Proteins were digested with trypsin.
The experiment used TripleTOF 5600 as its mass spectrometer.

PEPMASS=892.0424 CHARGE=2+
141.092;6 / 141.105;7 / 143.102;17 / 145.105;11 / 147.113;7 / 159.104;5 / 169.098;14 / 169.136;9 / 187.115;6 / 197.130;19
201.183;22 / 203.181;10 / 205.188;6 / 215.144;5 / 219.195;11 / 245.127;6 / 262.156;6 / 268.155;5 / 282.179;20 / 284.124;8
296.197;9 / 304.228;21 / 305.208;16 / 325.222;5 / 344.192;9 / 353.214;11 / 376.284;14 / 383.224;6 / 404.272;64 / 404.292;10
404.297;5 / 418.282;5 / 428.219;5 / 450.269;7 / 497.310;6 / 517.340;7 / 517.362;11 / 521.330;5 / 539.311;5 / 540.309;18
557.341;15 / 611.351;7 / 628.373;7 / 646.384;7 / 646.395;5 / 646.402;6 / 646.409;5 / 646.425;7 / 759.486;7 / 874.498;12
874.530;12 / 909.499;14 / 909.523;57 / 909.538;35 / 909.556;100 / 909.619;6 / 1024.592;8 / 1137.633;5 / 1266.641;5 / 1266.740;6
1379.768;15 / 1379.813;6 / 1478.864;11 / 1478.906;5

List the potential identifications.
[+304.2054]-VLELDPALAPVVSR (confidence 0.99)

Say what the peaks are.
y2 262.156
y5 557.341
y6 628.373
y9 909.556
y10 1024.592
y13 1379.768
b2 517.362
b3 646.409
b4 759.486
b5 874.530
y2-NH3 245.127
y3-NH3 344.192
y5-NH3 540.309
y6-NH3 611.351
a1 376.284
int DPA 284.124
int PVV 296.197
int PALAP 450.269

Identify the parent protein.
AH receptor-interacting protein (Aip, Q5FWY5), residues 291 to 304.

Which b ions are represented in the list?
b2, b3, b4 and b5.